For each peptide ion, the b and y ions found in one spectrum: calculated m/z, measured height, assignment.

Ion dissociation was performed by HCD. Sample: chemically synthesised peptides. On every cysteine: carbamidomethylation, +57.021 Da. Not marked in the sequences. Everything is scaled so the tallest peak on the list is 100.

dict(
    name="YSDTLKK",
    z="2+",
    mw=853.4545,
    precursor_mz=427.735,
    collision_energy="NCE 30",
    data=[(147.113,21.0,"y1"),(251.103,15.0,"b2"),(275.208,21.0,"y2"),(346.203,6.0,"y6 2+"),(366.130,2.0,"b3"),(388.292,5.0,"y3"),(467.177,2.0,"b4"),(489.340,19.0,"y4"),(604.366,44.0,"y5"),(691.398,100.0,"y6")]
)

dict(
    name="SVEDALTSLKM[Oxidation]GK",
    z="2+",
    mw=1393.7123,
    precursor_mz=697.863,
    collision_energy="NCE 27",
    data=[(147.113,10.0,"y1"),(187.108,54.0,"b2"),(204.134,12.0,"y2"),(316.150,12.0,"b3"),(351.170,19.0,"y3"),(431.177,19.0,"b4"),(479.265,21.0,"y4"),(482.778,13.0,"y9 2+"),(502.214,32.0,"b5"),(540.292,20.0,"y10 2+"),(592.349,15.0,"y5"),(596.300,13.0,"b11 2+"),(604.813,100.0,"y11 2+"),(615.298,12.0,"b6"),(624.811,3.0,"b12 2+"),(654.347,12.0,"y12 2+"),(679.381,47.0,"y6"),(780.428,97.0,"y7"),(893.512,49.0,"y8"),(964.550,30.0,"y9"),(1079.577,29.0,"y10"),(1191.593,7.0,"b11"),(1208.619,38.0,"y11"),(1248.614,6.0,"b12")]
)

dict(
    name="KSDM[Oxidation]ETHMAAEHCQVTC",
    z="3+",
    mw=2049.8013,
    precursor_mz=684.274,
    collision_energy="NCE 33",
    data=[(179.048,100.0,"y1"),(216.134,2.0,"b2"),(280.096,81.0,"y2"),(331.161,5.0,"b3"),(379.165,3.0,"y3"),(423.177,17.0,"b7 2+"),(488.697,6.0,"b8 2+"),(507.223,2.0,"y4"),(524.215,6.0,"b9 2+"),(559.734,3.0,"b10 2+"),(607.239,5.0,"b5"),(624.255,7.0,"b11 2+"),(667.254,2.0,"y5"),(672.268,2.0,"y11 2+"),(692.785,11.0,"b12 2+"),(708.287,6.0,"b6"),(772.800,15.0,"b13 2+"),(804.313,1.0,"y6"),(836.829,16.0,"b14 2+"),(845.346,6.0,"b7"),(886.363,7.0,"b15 2+"),(936.887,2.0,"b16 2+"),(976.386,2.0,"b8"),(1004.392,2.0,"y8"),(1047.423,1.0,"b9"),(1075.430,3.0,"y9"),(1118.460,1.0,"b10"),(1247.503,2.0,"b11")]
)

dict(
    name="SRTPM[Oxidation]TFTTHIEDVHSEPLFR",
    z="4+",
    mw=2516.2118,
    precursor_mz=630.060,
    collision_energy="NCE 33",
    data=[(175.119,18.0,"y1"),(266.666,5.0,"y4 2+"),(295.142,4.0,"b5 2+"),(322.187,4.0,"y2"),(345.188,5.0,"b3"),(345.666,4.0,"b6 2+"),(443.233,39.0,"y7 2+"),(492.767,40.0,"y8 2+"),(493.584,11.0,"y12 3+"),(527.267,5.0,"y13 3+"),(532.324,78.0,"y4"),(550.280,4.0,"y9 2+"),(588.777,15.0,"b10 2+"),(589.276,18.0,"b5"),(614.801,22.0,"y10 2+"),(645.319,14.0,"b11 2+"),(661.367,24.0,"y5"),(671.344,18.0,"y11 2+"),(690.324,17.0,"b6"),(739.873,20.0,"y12 2+"),(748.399,100.0,"y6"),(767.354,69.0,"b13 2+"),(790.397,11.0,"y13 2+"),(816.888,25.0,"b14 2+"),(837.392,6.0,"b7"),(840.921,4.0,"y14 2+"),(885.458,14.0,"y7"),(1039.488,14.0,"b9"),(1228.596,5.0,"y10")]
)